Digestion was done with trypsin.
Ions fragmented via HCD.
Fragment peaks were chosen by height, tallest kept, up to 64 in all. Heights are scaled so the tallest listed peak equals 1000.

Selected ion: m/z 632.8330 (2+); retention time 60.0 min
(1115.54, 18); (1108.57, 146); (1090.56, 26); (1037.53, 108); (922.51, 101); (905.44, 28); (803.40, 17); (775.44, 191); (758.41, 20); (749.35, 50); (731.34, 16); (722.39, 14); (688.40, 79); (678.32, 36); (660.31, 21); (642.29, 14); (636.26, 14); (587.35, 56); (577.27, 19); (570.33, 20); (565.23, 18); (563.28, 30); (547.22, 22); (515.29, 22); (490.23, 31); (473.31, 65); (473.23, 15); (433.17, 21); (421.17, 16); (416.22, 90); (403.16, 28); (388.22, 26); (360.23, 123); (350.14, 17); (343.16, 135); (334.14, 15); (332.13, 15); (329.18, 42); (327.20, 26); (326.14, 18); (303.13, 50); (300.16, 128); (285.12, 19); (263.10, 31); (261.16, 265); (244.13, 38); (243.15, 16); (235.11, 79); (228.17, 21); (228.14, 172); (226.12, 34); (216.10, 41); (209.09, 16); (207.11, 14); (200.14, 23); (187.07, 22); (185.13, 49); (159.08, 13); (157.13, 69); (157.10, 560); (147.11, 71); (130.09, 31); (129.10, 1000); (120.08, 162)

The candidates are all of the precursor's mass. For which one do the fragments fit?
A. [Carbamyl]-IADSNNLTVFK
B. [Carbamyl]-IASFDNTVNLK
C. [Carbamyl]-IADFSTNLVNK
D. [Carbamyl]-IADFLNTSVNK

Answer: C
For the b and y ions, the match counts are 7 for A, 8 for B, 18 for C and 13 for D.

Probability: 0.99
Peak annotations: 129.10 [a1], 157.10 [b1], 261.16 [y2], 775.44 [y7], 228.14 [b2], 120.08 [F immonium], 1108.57 [y10], 343.16 [b3], 360.23 [y3], 1037.53 [y9], 922.51 [y8], 416.22 [int STNL], 688.40 [y6], 235.11 [int FS], 147.11 [y1], 473.31 [y4], 587.35 [y5], 303.13 [int STN], 329.18 [int TNL], 216.10 [int TN], 244.13 [y2-NH3], 678.32 [b6], 263.10 [int DF], 490.23 [b4], 130.09 [y1-NH3], 905.44 [b8], 1090.56 [y10-H2O], 327.20 [int NLV], 388.22 [y7++], 200.14 [a2], 187.07 [int AD], 660.31 [b6-H2O], 570.33 [y5-NH3], 758.41 [y7-NH3], 285.12 [int STN-H2O], 577.27 [b5], 350.14 [int DFS], 243.15 [y2-H2O], 334.14 [int ADF], 332.13 [int DFS-H2O], 207.11 [int FS-CO], 159.08 [int AD-CO]